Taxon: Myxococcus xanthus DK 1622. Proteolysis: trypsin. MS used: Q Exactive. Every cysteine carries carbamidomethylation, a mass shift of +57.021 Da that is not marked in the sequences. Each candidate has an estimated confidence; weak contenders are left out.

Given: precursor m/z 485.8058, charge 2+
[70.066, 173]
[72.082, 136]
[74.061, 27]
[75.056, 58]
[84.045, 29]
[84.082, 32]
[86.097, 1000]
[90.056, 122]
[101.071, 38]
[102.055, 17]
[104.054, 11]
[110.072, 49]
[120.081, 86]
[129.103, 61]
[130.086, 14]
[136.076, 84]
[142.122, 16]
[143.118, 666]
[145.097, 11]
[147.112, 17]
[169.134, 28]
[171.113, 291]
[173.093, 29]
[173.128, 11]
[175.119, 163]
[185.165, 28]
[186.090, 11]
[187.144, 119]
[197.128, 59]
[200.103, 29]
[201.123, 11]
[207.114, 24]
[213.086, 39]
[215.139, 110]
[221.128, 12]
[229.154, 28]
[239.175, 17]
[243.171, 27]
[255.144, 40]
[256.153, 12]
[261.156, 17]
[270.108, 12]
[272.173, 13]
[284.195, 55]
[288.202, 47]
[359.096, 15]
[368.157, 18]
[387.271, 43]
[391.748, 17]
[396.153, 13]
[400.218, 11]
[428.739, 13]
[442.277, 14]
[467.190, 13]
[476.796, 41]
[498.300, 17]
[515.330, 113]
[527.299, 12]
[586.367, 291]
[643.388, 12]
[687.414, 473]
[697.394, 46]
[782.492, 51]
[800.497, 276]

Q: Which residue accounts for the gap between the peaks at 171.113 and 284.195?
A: Peak-to-peak difference 113.082; matches leucine or isoleucine (L/I), residue mass 113.084.

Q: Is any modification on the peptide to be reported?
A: Negative.

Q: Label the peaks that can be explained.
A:
175.119: y(1) +R
288.202: y(2) +L
387.271: y(3) +V
515.330: y(4) +Q
586.367: y(5) +A
687.414: y(6) +T
800.497: y(7) +L
171.113: b(2) +GI
284.195: b(3) +L
498.300: y(4)-NH3
782.492: y(7)-H2O
391.748: y(7)-H2O 2+
143.118: a(2)
476.796: p-H2O 2+
145.097: internal-TA-CO
173.093: internal-TA
187.144: internal-LT-CO
197.128: internal-LT-H2O
200.103: internal-AQ
215.139: internal-LT
400.218: internal-TAQV
72.082: Imm-V
74.061: Imm-T
84.045: Imm-Q-NH3
86.097: Imm-L/I
101.071: Imm-Q

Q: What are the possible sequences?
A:
1. GILTAQVLR (high, 99%)

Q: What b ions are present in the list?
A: b2 and b3.

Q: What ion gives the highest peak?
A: m/z 86.097 = Imm-L/I; the immonium ion of leucine or isoleucine.

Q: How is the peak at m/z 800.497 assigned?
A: What appears at m/z 800.497 is y(7), namely the last 7 residues (LTAQVLR), charge 1+.

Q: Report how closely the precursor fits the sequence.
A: Theoretical m/z 485.8058; mass error -0.1 ppm.